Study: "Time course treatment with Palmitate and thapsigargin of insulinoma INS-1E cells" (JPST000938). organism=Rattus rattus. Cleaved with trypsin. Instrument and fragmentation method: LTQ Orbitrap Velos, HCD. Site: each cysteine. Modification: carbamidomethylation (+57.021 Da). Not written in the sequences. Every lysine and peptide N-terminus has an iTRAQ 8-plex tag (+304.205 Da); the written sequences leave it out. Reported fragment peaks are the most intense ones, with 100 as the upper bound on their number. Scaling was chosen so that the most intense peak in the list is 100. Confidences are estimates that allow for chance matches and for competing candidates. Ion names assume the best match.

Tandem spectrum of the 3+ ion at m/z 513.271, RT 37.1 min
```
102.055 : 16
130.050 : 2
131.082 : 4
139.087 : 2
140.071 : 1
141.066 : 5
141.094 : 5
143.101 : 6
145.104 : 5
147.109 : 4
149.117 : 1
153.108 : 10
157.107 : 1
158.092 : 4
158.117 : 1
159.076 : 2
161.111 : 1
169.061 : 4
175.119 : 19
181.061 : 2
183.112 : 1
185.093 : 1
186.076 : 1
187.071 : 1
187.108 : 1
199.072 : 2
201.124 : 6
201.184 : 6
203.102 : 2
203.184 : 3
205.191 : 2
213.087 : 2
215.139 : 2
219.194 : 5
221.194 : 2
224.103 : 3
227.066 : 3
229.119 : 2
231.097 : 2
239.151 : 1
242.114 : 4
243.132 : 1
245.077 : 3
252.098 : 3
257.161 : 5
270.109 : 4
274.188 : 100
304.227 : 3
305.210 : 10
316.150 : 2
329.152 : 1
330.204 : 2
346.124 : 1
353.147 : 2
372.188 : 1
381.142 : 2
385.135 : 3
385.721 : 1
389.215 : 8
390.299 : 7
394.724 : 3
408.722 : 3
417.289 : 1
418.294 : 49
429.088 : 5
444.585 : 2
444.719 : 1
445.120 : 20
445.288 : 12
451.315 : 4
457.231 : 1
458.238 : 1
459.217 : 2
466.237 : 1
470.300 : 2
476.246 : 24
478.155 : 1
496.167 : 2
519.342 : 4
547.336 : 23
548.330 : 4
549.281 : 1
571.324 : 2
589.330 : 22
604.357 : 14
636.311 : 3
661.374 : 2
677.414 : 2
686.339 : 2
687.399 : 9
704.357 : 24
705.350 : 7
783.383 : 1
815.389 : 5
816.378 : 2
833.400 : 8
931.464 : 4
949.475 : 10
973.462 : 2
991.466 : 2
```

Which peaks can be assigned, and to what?
y_1 175.119 | y_2 274.188 | y_3 389.215 | y_4 476.246 | y_5 589.330 | y_6 704.357 | y_7 833.400 | y_9 991.466 | b_1 418.294 | b_2 547.336 | b_3 604.357 | b_6 949.475 | y_1-H2O 157.107 | y_1-NH3 158.092 | y_2-NH3 257.161 | y_3-NH3 372.188 | y_4-H2O 458.238 | y_4-NH3 459.217 | y_5-H2O 571.324 | y_6-H2O 686.339 | y_7-H2O 815.389 | y_7-NH3 816.378 | y_9-H2O 973.462 | b_4-H2O 687.399 | b_6-H2O 931.464 | a_1 390.299 | a_2 519.342 | int GT-CO 131.082 | int GT-H2O 141.066 | int GT 159.076 | int EG-H2O 169.061 | int LS-H2O 183.112 | int EG 187.071 | int LS 201.124 | int TE-CO 203.102 | int TE-H2O 213.087 | int ED-H2O 227.066 | int DL 229.119 | int TE 231.097 | int ED 245.077 | int DLS 316.150 | int TED 346.124 | Imm-E 102.055 | whole tag 305.210 | b_2 iso1 548.330 | y_6 iso1 705.350

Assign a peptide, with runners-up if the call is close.
LEGTEDLSDVR
ID confidence: firm, 99%

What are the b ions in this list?
b1, b2, b3 and b6.